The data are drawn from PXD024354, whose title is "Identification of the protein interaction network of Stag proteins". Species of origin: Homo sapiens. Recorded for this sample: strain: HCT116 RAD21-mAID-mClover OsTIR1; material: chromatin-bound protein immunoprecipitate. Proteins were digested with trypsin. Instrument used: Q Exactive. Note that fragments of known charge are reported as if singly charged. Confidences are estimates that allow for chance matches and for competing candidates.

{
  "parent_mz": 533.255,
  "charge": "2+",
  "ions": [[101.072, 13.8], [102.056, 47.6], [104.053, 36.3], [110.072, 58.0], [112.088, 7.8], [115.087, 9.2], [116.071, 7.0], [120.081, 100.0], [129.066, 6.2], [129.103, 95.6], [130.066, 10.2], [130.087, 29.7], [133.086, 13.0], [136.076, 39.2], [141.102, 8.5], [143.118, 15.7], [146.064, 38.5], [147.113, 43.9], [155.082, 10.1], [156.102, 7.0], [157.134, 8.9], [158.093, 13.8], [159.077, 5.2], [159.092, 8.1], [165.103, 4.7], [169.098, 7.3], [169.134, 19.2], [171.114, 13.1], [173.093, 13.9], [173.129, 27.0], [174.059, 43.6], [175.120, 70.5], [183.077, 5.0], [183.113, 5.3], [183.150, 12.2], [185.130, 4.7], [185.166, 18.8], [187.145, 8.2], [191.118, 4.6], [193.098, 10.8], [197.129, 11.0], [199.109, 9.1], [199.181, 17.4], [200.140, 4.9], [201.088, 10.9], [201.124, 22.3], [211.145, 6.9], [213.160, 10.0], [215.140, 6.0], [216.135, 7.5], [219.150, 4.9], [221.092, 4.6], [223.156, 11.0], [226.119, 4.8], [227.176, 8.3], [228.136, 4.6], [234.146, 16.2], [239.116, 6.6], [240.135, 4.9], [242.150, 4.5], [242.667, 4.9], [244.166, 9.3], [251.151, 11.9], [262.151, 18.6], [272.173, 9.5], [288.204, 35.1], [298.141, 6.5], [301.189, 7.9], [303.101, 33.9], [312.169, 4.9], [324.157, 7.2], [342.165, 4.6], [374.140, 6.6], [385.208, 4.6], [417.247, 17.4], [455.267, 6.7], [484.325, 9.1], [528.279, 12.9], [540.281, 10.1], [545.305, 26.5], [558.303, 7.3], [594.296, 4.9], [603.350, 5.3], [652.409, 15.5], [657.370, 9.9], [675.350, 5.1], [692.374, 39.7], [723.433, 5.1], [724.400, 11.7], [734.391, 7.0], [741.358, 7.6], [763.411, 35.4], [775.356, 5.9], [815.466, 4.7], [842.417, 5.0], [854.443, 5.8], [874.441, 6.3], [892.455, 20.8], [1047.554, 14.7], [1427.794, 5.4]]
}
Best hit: (+42.01)-MEAFQELR
Probability: 99%
Close rivals: -
Calculated monoisotopic mass: 1064.4961 Da
Share of listed intensity explained: 39%
Backbone bonds with an ion: 7 of 7
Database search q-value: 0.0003
Protein match: Chromosome alignment-maintaining phosphoprotein 1 (CHAMP1, Q96JM3)
Protein positions: 1-8
Fragment ions: imm(Q) (101.072), imm(E) (102.056), imm(M) (104.053), imm(R-NH3) (112.088), imm(F) (120.081), a1 (146.064), y1-NH3 (158.093), b1 (174.059), y1 (175.120), y2 (288.204), b2 (303.101), b3 (374.140), y3 (417.247), y4-NH3 (528.279), y4 (545.305), y5-NH3 (675.350), y5 (692.374), y6 (763.411), y7-H2O (874.441), y7 (892.455)